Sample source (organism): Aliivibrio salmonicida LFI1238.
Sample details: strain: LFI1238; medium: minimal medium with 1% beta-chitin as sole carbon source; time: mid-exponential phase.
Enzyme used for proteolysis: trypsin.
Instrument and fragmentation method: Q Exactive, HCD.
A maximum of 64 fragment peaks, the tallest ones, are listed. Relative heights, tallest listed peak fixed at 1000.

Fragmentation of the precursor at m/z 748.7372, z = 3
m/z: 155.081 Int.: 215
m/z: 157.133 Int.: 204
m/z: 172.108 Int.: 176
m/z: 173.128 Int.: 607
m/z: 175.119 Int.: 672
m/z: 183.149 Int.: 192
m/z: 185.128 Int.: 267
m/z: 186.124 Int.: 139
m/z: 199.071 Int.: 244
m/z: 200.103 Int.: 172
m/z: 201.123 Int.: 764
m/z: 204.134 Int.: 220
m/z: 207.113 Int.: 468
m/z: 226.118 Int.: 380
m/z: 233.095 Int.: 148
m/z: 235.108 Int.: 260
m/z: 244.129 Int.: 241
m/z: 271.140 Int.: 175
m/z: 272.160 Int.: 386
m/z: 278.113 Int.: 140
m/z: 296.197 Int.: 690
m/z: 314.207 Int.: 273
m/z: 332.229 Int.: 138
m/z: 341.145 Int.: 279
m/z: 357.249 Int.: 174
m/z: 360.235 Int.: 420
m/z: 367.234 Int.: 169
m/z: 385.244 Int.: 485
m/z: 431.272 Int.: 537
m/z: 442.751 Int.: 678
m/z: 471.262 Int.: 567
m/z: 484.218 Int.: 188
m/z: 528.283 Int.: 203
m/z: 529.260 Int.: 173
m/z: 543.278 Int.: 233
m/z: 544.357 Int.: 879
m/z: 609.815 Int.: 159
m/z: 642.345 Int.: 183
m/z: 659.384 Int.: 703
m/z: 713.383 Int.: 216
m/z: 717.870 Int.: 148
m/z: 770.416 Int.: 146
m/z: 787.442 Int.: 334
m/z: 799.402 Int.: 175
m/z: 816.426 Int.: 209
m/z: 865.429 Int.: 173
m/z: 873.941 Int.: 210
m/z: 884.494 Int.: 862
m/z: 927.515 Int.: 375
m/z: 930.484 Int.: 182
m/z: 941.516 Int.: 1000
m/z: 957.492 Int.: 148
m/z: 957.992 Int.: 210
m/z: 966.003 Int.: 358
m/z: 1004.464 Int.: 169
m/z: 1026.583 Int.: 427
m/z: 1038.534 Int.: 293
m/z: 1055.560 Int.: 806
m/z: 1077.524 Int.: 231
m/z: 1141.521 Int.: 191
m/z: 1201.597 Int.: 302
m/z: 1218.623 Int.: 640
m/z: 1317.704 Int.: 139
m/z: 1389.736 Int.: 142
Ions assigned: 175.119 [y1 +R]; 360.235 [y3 +GK]; 431.272 [y4 +A]; 544.357 [y5 +L]; 659.384 [y6 +D]; 787.442 [y7 +Q]; 884.494 [y8 +P]; 442.751 [y8 2+]; 941.516 [y9 +G]; 471.262 [y9 2+]; 1055.560 [y10 +N]; 528.283 [y10 2+]; 1218.623 [y11 +Y]; 609.815 [y11 2+]; 816.426 [y15 2+]; 873.941 [y16 2+ +D]; 930.484 [y17 2+ +I]; 966.003 [y18 2+ +A]; 201.123 [b2 +LS]; 314.207 [b3 +I]; 385.244 [b4 +A]; 927.515 [b9]; 1026.583 [b10 +V]; 172.108 [y3-NH3 2+]; 770.416 [y7-NH3]; 1038.534 [y10-NH3]; 1201.597 [y11-NH3]; 865.429 [y16-NH3 2+]; 957.492 [y18-NH3 2+]; 296.197 [b3-H2O]; 367.234 [b4-H2O]; 173.128 [a2]; 357.249 [a4]; 155.081 [int GP]; 157.133 [int IA-CO]; 185.128 [int IA]; 186.124 [int GK]; 226.118 [int PQ]; 244.129 [int DK]; 272.160 [int SIA]; 278.113 [int YN]; 341.145 [int PQD]; 957.992 [y18-NH3 2+ isotope]
Top candidate: LSIAIDKDAVYNGPQDLAGKR
Confidence: confident
Molecular formula: C98H162N28O32
Monoisotopic mass: 2243.1910 Da
Intensity explained: 80%
Bonds covered: 16 of 20
Protein's organism: Aliivibrio salmonicida
Neutral mass: 2243.190 Da